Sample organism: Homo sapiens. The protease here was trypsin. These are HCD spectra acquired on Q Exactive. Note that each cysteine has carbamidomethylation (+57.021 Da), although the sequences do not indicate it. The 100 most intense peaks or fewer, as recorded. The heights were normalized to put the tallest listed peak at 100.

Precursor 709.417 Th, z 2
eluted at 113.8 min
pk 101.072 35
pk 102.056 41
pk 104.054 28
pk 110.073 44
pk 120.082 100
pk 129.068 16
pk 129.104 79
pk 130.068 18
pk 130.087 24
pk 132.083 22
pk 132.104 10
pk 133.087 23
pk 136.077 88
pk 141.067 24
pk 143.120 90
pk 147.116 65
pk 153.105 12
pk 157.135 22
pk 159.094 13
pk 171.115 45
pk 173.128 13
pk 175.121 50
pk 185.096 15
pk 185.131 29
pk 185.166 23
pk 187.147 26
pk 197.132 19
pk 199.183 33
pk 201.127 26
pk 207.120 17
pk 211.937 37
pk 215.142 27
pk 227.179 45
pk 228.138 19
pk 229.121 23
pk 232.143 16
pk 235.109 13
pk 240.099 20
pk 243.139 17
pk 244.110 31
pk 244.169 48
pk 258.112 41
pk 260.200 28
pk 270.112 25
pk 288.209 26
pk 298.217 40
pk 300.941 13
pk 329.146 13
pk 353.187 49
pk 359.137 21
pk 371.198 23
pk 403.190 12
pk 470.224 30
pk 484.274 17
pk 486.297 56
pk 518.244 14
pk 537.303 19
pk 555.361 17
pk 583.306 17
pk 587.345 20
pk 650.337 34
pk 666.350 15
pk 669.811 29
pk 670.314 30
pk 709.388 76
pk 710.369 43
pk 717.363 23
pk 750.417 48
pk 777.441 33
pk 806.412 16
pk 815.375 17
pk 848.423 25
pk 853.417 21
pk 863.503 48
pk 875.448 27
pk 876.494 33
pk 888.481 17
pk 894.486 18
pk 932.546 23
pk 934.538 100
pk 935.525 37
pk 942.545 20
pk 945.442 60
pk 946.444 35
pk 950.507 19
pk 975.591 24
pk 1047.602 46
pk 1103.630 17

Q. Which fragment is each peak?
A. 175.12 y1+, 288.21 y2+, 587.35 y5+, 750.42 y6+, 863.50 y7+, 934.54 y8+, 1047.60 y9+, 258.11 b2+, 371.20 b3+, 484.27 b4+, 240.10 b2-H2O+, 353.19 b3-H2O+, 537.30 b5-H2O+, 102.06 a1+, 101.07 immonium Q, 136.08 immonium Y

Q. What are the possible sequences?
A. EQLLALYVAEIR, 0.99

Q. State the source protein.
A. Death domain-associated protein 6 (DAXX, Q9UER7), residues 192 to 203.

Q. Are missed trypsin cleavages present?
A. The peptide contains none.

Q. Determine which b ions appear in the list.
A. b2, b3 and b4.

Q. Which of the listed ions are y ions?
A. y1, y2, y5, y6, y7, y8 and y9.